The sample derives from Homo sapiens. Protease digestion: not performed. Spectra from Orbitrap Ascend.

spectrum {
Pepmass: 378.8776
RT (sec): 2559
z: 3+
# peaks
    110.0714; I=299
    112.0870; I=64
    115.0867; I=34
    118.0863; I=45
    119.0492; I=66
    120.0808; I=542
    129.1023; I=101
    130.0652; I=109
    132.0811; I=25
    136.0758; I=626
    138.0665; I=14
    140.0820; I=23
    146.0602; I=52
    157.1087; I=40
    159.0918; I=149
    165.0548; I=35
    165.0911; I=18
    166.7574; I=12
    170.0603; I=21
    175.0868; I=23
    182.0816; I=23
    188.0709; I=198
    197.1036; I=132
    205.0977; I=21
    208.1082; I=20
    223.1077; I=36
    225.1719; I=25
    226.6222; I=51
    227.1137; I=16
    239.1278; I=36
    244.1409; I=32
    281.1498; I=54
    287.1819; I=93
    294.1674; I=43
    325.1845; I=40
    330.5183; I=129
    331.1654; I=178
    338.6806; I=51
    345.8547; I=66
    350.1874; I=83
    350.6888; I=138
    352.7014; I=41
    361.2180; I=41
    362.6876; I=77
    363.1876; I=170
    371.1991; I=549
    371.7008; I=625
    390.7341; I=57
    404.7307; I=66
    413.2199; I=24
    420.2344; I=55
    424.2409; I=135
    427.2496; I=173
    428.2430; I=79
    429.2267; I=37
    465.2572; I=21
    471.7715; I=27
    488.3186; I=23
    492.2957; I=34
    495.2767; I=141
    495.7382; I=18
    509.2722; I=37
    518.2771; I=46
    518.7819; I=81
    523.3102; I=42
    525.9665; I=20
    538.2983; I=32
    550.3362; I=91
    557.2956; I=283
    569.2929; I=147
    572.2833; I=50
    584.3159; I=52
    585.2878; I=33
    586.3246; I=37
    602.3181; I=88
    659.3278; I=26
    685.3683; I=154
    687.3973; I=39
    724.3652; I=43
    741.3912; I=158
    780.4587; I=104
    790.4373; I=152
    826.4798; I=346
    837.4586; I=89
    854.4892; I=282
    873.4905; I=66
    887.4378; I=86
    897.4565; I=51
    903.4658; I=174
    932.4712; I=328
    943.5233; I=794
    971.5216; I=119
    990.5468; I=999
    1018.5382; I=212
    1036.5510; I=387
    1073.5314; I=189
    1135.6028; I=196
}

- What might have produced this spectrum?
  - GRFSHRIYV, high

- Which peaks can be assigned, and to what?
  H immonium at 110.0714; R-NH3 immonium at 112.0870; y1 at 118.0863; F immonium at 120.0808; Y immonium at 136.0758; b2-NH3 at 197.1036; y2 at 281.1498; b6-NH3^2 at 362.6876; b6^2 at 371.1991; b8^2 at 509.2722; y4 at 550.3362; a5 at 557.2956; b5 at 585.2878; y5 at 687.3973; b6-NH3 at 724.3652; b6 at 741.3912